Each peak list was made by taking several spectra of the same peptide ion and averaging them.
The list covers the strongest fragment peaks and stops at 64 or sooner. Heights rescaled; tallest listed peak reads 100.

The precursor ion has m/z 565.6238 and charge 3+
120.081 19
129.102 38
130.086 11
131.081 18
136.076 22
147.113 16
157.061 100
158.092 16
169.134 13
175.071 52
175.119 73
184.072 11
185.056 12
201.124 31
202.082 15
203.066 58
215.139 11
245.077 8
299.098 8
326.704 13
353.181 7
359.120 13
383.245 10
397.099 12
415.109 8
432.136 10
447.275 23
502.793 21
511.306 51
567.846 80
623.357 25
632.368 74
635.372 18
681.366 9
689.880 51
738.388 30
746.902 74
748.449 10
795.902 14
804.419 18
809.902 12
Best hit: SDNDELQQIAHLRR - high, 99%
Calculated monoisotopic mass: 1693.8496 Da | Bonds covered: 10 of 13
Marked peaks:
158.092	y1-NH3
175.071	a2
175.119	y1
185.056	b2-H2O
203.066	b2
245.077	int. DE
299.098	b3-H2O
326.704	y5++
359.120	int. NDE
383.245	y6++
415.109	b4-NH3
432.136	b4
447.275	y7++
502.793	y8-NH3++
511.306	y8++
567.846	y9++
623.357	y10-H2O++
632.368	y10++
635.372	y5-NH3
681.366	y11-NH3++
689.880	y11++
738.388	y12-NH3++
746.902	y12++
795.902	y13-NH3++
804.419	y13++

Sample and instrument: Taxonomy: Escherichia coli. Fragmentation type: HCD.